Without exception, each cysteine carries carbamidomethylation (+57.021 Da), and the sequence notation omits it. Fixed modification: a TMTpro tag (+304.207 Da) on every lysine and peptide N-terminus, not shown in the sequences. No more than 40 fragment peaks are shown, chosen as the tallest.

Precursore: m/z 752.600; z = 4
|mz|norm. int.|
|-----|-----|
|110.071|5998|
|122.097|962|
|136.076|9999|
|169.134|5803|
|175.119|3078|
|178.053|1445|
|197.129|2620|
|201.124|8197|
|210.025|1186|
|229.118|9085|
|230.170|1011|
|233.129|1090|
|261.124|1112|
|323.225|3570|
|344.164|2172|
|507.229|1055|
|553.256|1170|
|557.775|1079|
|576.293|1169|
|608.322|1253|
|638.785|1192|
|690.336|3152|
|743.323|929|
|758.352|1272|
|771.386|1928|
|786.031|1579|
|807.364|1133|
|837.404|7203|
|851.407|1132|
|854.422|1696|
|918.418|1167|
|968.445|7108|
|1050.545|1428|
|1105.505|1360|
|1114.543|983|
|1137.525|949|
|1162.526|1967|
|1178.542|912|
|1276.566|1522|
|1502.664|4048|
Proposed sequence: VEYPVM(+15.99)YSTDPENGHMFNCIQR
Estimated probability: 0.90
Theoretical neutral mass: 3006.3635 Da; Share of listed intensity explained: 60%; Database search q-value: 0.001; Source protein: Glutathione S-transferase 3, mitochondrial (Mgst3, Q9CPU4); Observed mass: 3006.371 Da; Order not fixed by the main ion series: V1-D10, P11-E12, C19-Q21
Peak labels:
* 175.119 = y1
* 576.293 = y4
* 690.336 = y5
* 837.404 = y6
* 968.445 = y7
* 1105.505 = y8
* 553.256 = y8^2
* 1162.526 = y9
* 1276.566 = y10
* 638.785 = y10^2
* 1502.664 = y12
* 743.323 = y12-NH3^2
* 169.134 = internal PV-CO
* 197.129 = internal PV
* 233.129 = internal YP-CO
* 261.124 = internal YP
* 344.164 = internal PVM(+15.99)
* 507.229 = internal YPVM(+15.99)
* 110.071 = imm. H
* 136.076 = imm. Y

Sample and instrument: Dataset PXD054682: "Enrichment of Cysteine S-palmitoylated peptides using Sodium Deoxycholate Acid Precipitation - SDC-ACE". Species in the dataset: Acyrthosiphon pisum and Mus musculus. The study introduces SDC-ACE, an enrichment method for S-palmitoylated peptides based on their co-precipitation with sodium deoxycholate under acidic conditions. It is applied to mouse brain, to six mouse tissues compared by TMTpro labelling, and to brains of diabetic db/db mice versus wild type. Recorded for this sample: material: tissue membrane protein fraction (pooled TMT mix of six tissues); tmt channels: kidney, heart, brain, liver, brown adipose tissue, white adipose tissue (2 replicates each), tissue mixture; extract: SDC-ACE enriched de-palmitoylated peptides; method: TMTpro labelling, high pH RP fractionation, Orbitrap Exploris 480, HCD; fraction: high pH fraction 04. For digestion, trypsin was used. Frag. method: HCD.